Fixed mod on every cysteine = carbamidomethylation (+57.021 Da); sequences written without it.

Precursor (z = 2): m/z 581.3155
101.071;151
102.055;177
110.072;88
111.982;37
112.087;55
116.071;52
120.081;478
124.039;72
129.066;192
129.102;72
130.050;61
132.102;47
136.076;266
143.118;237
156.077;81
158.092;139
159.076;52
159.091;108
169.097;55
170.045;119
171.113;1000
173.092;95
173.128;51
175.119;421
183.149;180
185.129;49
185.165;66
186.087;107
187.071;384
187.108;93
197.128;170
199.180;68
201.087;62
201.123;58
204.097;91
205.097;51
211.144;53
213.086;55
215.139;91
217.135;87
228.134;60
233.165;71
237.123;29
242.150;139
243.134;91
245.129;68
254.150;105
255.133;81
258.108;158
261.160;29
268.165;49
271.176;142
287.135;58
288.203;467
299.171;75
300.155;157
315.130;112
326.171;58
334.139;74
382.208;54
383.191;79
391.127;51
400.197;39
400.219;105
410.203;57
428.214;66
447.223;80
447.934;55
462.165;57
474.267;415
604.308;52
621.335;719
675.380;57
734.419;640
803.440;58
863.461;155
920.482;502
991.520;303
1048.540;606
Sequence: LGAGELFGELR (0.99)
Modified residues: none
Chemical formula: C52H84N14O16
Precursor error: -2.2 ppm
Intensity explained: 73%
Source protein: Cyclic nucleotide-binding domain (cNMP-BD) protein (Synpcc7942_1243, Q31NU6)
Position in protein: 74-84
Organism: Synechococcus elongatus
Residues whose order the peaks leave open: G8-E9
Explained peaks:
| m/z | ion |
|---|---|
| 171.113 | b2 |
| 621.335 | y5 |
| 734.419 | y6 |
| 1048.540 | y10 |
| 920.482 | y8 |
| 120.081 | immonium F |
| 288.203 | y2 |
| 175.119 | y1 |
| 474.267 | y4 |
| 187.071 | internal GE |
| 991.520 | y9 |
| 143.118 | a2 |
| 129.066 | internal GA |
| 102.055 | immonium E |
| 258.108 | internal AGE |
| 300.155 | internal GEL |
| 863.461 | y7 |
| 101.071 | internal GA-28 |
| 271.176 | y2-17 |
| 158.092 | y1-17 |
| 242.150 | b3 |
| 315.130 | internal GAGE |
| 186.087 | internal GAG |
| 400.219 | y3-17 |
| 243.134 | internal EL |
| 215.139 | internal EL-28 |
| 447.223 | internal GELF |
| 299.171 | b4 |
| 334.139 | internal FGE |
| 233.165 | internal LF-28 |
| 428.214 | b5 |
| 410.203 | b5-18 |
| 112.087 | immonium R-17 |
| 159.076 | internal GE-28 |
| 604.308 | y5-17 |
| 205.097 | internal FG |
| 261.160 | internal LF |

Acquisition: The sample comes from Synechococcus elongatus PCC 7942 = FACHB-805. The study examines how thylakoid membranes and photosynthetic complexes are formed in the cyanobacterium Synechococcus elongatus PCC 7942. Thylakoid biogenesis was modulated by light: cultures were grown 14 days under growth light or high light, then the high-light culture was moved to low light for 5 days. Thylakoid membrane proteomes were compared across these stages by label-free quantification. Conditions of this sample: strain: PCC 7942; material: isolated thylakoid membranes; genotype: wild type; medium: BG11; treatment: growth light (40 µmol photons m-2 s-1); time: 14 days. The digestion used trypsin. Note that the instrument was Q Exactive.